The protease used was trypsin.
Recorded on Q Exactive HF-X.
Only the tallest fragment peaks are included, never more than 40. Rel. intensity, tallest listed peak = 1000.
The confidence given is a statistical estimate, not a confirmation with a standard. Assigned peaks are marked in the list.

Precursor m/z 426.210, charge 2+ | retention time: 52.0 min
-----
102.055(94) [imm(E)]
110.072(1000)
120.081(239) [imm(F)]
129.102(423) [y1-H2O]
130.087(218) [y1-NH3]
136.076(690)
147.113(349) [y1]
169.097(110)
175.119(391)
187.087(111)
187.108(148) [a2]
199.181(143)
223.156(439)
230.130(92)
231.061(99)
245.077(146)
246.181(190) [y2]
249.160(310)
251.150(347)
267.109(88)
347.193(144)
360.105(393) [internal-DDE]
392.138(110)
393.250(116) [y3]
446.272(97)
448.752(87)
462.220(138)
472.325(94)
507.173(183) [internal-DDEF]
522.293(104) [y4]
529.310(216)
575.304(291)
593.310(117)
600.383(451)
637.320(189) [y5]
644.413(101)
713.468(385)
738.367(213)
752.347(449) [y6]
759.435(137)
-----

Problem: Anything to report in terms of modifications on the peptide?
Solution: The answer is no.

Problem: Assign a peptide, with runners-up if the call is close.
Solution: VDDEFVK
Conf.: near certain

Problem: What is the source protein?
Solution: Pyruvate carboxyltransferase domain-containing protein (DPMN_042806, A0A9D4CZA3, Dreissena polymorpha), residues 81 to 87; number of other genes with the same peptide: 1.

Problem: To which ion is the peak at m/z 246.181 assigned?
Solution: The peak at m/z 246.181 comes from y2, that is, the last 2 residues (VK), charge 1+.

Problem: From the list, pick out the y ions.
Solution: y1, y2, y3, y4, y5 and y6.